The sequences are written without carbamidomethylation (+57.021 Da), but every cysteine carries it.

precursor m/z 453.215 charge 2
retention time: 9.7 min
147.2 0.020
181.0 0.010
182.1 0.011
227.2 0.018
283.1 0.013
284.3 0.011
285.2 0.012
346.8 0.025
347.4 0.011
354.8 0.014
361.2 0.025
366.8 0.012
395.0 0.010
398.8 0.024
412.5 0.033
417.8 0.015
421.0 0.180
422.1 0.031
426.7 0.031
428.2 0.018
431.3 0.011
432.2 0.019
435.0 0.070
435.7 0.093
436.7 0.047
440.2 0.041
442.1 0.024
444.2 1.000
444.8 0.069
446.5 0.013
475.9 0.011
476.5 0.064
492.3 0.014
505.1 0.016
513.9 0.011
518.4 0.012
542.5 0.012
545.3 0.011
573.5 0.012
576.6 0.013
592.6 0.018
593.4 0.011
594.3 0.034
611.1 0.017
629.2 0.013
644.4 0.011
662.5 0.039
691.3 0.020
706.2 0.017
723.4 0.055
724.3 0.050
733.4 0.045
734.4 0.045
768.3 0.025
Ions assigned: precursor-H2O++ 444.2; y4 476.5; y6 662.5; y3 361.2
ID: QDGEDTLK
Conf.: 95%
Monoisotopic mass: 904.4138 Da; Intensity explained: 45%; Cleavages seen: 3 of 7; Observed mass: 904.415 Da; Order not shown by the fragments: Q1-D2, G3-E4, T6-K8

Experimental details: Organisms in this study: Acetobacterium wieringae and Anaerotignum neopropionicum DSM 3847. Sample conditions: strain: Acetobacterium wieringae strain JM + Anaerotignum neopropionicum DSM 3847; material: cell pellet; treatment: carbon monoxide with 20 mM acetate; medium: basal medium with 1 mM formate, 0.1 g/L yeast extract, 20 mM acetate, CO/N2/CO2 (50:30:20) headspace; time: day 4; extract: SDS lysate, in-gel trypsin digest; fraction: gel slice 2. Cleavage enzyme: trypsin. Note that the data were acquired on LTQ Orbitrap with CID fragmentation. Fragment m/z values are accurate only to about 0.5.